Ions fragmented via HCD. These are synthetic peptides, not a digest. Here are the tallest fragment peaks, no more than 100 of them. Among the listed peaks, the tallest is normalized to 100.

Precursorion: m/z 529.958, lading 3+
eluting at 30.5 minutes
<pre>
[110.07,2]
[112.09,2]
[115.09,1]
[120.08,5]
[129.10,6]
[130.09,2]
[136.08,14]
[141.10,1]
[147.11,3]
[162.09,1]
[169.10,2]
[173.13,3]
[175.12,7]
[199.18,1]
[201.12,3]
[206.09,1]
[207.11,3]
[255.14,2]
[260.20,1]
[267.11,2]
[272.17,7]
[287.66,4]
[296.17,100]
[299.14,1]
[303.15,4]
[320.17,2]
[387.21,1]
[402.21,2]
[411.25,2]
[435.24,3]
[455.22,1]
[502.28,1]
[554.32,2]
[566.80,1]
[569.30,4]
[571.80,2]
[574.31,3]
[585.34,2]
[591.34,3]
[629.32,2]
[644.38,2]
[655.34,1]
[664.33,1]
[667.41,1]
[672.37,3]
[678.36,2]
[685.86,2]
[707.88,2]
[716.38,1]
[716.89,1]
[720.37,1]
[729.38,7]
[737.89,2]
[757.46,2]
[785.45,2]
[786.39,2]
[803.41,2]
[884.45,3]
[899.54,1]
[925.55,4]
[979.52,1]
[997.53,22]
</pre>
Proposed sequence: ISLDRSIPDYRPR - 99%
Modifications: none; Theoretical neutral mass: 1586.8529 Da; Backbone bonds with an ion: 8 of 12; Observed mass: 1586.852 Da; Stretches of unproven order: L3-R5, P8-D9, Y10-R11
Fragment assignments:
| m/z | ion |
|---|---|
| 296.17 | y4^2 |
| 997.53 | b9 |
| 136.08 | immonium Y |
| 272.17 | y2 |
| 175.12 | y1 |
| 729.38 | y12-NH3^2 |
| 287.66 | y4-NH3^2 |
| 173.13 | a2 |
| 574.31 | y4-NH3 |
| 672.37 | b6 |
| 591.34 | y4 |
| 201.12 | b2 |
| 685.86 | y11-NH3^2 |
| 786.39 | y6-NH3 |
| 737.89 | y12^2 |
| 644.38 | a6 |
| 402.21 | y6^2 |
| 255.14 | y2-NH3 |
| 757.46 | a7 |
| 585.34 | b5 |
| 629.32 | y10-NH3^2 |
| 411.25 | y3-NH3 |
| 320.17 | YR internal |
| 112.09 | immonium R-NH3 |
| 785.45 | b7 |
| 655.34 | b6-NH3 |
| 979.52 | b9-H2O |